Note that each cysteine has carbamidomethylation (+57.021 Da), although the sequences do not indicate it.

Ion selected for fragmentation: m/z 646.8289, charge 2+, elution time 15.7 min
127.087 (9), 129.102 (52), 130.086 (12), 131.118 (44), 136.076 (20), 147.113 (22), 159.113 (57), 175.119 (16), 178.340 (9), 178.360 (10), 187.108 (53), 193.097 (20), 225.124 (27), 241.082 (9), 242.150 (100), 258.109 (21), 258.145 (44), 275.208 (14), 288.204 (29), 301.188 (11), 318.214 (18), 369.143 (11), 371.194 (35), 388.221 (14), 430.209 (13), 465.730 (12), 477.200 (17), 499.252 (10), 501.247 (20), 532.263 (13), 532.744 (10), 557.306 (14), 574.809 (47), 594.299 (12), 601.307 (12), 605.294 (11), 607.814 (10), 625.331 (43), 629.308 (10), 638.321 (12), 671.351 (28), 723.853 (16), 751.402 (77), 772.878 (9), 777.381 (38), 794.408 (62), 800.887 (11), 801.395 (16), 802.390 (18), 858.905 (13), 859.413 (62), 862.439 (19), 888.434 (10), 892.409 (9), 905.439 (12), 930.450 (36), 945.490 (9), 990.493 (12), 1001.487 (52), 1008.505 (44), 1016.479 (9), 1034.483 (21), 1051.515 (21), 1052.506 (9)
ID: LQEQPTYDK[Carbamyl]K 90%
Modified residues: carbamylation on K9
Monoisotopic mass: 1291.6408 Da
Error: +1.9 ppm
Bond coverage: 5 of 9
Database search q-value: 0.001
Precursor neutral mass: 1291.643 Da
Ions assigned: 147.113 [y1 +K], 318.214 [y2 +K[Carbamyl]], 794.408 [y6], 1051.515 [y8 +EQ], 242.150 [b2 +LQ], 371.194 [b3 +E], 499.252 [b4 +Q], 129.102 [y1-18], 130.086 [y1-17], 301.188 [y2-17], 777.381 [y6-17], 905.439 [y7-17], 1034.483 [y8-17], 225.124 [b2-17], 638.321 [prec-17(2+)], 477.200 [int PTYD], 136.076 [immonium Y]

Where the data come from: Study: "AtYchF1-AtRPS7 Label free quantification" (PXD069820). Organism: Arabidopsis thaliana. Conditions of this sample: material: whole seedlings; time: 11 days old. Protein digestion was performed with trypsin. The peptide ions were fragmented by HCD; the mass spectrometer was Orbitrap Fusion Lumos.